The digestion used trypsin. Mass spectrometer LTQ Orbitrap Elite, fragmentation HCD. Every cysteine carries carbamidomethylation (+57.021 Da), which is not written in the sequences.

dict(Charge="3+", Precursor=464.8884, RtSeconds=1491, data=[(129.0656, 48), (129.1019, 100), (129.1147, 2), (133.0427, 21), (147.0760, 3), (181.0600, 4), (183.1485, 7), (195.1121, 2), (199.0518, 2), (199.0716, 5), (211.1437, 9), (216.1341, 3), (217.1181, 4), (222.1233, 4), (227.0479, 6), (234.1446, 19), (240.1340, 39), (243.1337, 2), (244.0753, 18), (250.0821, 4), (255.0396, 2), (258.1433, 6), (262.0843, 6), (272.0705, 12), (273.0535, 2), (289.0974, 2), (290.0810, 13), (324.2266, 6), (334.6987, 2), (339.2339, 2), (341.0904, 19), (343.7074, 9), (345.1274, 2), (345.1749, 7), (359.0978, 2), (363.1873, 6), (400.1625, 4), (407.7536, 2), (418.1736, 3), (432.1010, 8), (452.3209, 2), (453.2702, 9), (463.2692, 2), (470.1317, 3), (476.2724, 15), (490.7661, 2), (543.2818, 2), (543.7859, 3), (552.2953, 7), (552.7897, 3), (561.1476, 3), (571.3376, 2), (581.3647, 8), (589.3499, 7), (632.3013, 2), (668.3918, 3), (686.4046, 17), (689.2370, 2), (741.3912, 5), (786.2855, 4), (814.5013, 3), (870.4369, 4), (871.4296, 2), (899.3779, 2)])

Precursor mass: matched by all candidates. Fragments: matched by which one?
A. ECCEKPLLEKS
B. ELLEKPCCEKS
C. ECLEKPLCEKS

A, i.e. ECCEKPLLEKS. In terms of matched b and y ions, the counts are 11 for A, 5 for B and 6 for C.

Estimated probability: 99%
Assignments: 234.1446 (y(2)), 363.1873 (y(3)), 476.2724 (y(4)), 589.3499 (y(5)), 686.4046 (y(6)), 343.7074 (y(6) 2+), 814.5013 (y(7)), 407.7536 (y(7) 2+), 552.2953 (y(9) 2+), 632.3013 (y(10) 2+), 290.0810 (b(2)), 216.1341 (y(2)-H2O), 217.1181 (y(2)-NH3), 345.1749 (y(3)-H2O), 571.3376 (y(5)-H2O), 668.3918 (y(6)-H2O), 334.6987 (y(6)-H2O 2+), 463.2692 (y(8)-H2O 2+), 543.2818 (y(9)-H2O 2+), 543.7859 (y(9)-NH3 2+), 272.0705 (b(2)-H2O), 432.1010 (b(3)-H2O), 561.1476 (b(4)-H2O), 689.2370 (b(5)-H2O), 345.1274 (b(5)-H2O 2+), 786.2855 (b(6)-H2O), 899.3779 (b(7)-H2O), 262.0843 (a(2)), 324.2266 (int(PLL)), 400.1625 (int(CEK-H2O)), 418.1736 (int(CEK)), 452.3209 (int(KPLL)), 453.2702 (int(PLLE)), 581.3647 (int(PLLEK)), 133.0427 (Imm-C(cam))